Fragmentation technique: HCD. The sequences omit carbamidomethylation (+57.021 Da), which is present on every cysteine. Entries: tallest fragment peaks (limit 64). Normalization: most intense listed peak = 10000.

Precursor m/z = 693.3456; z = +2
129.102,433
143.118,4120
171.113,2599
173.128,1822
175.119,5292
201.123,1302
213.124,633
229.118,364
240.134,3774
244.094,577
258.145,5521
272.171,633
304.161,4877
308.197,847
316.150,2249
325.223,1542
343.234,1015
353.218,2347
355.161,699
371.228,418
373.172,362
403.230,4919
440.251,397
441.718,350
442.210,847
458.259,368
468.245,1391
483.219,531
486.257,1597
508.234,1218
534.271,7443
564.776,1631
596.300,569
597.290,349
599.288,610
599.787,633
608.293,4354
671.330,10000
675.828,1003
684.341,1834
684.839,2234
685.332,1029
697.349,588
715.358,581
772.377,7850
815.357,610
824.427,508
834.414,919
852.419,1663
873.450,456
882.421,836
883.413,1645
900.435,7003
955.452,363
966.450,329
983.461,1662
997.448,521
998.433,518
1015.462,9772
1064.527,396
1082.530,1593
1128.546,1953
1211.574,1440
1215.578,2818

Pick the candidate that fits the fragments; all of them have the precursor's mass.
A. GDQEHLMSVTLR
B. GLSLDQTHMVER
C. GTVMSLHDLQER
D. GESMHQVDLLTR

Answer: B (GLSLDQTHMVER).

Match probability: 99%
Assignments: {"a2": 143.12, "b2": 171.11, "internal-LS-28": 173.13, "y1": 175.12, "internal-LS": 201.12, "internal-LD": 229.12, "b3-18": 240.13, "internal-DQ": 244.09, "b3": 258.15, "y2": 304.16, "internal-SLD": 316.15, "a4": 343.23, "b4-18": 353.22, "b4": 371.23, "y3": 403.23, "y7-18^2+": 441.72, "y7-17^2+": 442.21, "a5": 458.26, "b5-18": 468.25, "b5": 486.26, "y8^2+": 508.23, "y4": 534.27, "y9^2+": 564.78, "b6-18": 596.30, "b6-17": 597.29, "y10-18^2+": 599.29, "y10-18^2+ iso1": 599.79, "y10^2+": 608.29, "y5": 671.33, "precursor-18^2+": 684.34, "precursor-18^2+ iso1": 684.84, "b7-18": 697.35, "b7": 715.36, "y6": 772.38, "a8": 824.43, "b8-18": 834.41, "b8": 852.42, "y7-18": 882.42, "y7-17": 883.41, "y7": 900.44, "b9": 983.46, "y8-18": 997.45, "y8-17": 998.43, "y8": 1015.46, "b10-18": 1064.53, "b10": 1082.53, "y9": 1128.55, "b11": 1211.57, "y10": 1215.58}